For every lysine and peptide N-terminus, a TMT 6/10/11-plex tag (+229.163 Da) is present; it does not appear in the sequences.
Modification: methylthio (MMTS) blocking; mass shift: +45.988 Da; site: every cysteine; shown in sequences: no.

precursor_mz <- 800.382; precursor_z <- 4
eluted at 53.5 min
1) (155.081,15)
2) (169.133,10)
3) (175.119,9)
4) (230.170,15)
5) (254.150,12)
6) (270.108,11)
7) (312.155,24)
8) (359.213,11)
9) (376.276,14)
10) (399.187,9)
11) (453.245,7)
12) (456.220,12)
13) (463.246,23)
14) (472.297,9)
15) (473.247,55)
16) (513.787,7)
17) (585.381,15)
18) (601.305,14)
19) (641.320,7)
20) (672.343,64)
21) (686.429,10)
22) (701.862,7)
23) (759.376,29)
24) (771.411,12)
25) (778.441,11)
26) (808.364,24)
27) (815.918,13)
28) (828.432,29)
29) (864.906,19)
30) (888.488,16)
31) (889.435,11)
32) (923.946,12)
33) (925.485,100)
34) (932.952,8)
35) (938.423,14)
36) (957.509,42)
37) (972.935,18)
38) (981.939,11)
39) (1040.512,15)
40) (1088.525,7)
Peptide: ELLTSDS[Phospho]PPHNDIM[Oxidation]SPVDPGVAQPNSR (prob. 95%)
Mods: phosphorylation on S7 and oxidation on M14 | Molecular formula: C129[13C]4H214N36[15N]O50PS | Calculated monoisotopic mass: 3197.4903 Da | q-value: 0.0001 | Protein: Forkhead box protein O1 (Foxo1, Q9R1E0) | Residues: 461-487 | Protein's organism: Mus musculus
Marked peaks:
175.119 y1 +R
473.247 y4 +PNS
601.305 y5 +Q
672.343 y6 +A
771.411 y7 +V
828.432 y8 +G
925.485 y9 +P
463.246 y9++
1040.512 y10 +D
359.213 b1 +E
472.297 b2 +L
585.381 b3 +L
686.429 b4 +T
888.488 b6 +SD
808.364 b12++
864.906 b13++ +I
938.423 b14++ +M[Oxidation]
981.939 b15++ +S
456.220 y4-NH3
957.509 b7-H3PO4
701.862 b11-H3PO4++
759.376 b12-H3PO4++
815.918 b13-H3PO4++
889.435 b14-H3PO4++
932.952 b15-H3PO4++
972.935 b15-H2O++
1088.525 b18-H3PO4++
155.081 PG internal
254.150 PGV internal
270.108 DPG internal
312.155 PVD internal
399.187 SPVD internal
453.245 PGVAQ internal
230.170 whole tag

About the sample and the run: The sample material stems from Mus musculus. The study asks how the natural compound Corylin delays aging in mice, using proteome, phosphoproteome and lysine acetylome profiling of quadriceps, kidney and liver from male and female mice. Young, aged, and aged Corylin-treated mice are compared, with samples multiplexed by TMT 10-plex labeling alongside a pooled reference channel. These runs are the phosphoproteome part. Sample details: strain: C57BL/6J; material: quadriceps muscle; extract: TiO2 phosphopeptide enrichment (acetyl-lysine flow-through); sex: male; mixed groups: young, aged, aged + Corylin, pooled reference. enzyme=trypsin. Acquisition was done on Orbitrap Fusion Lumos.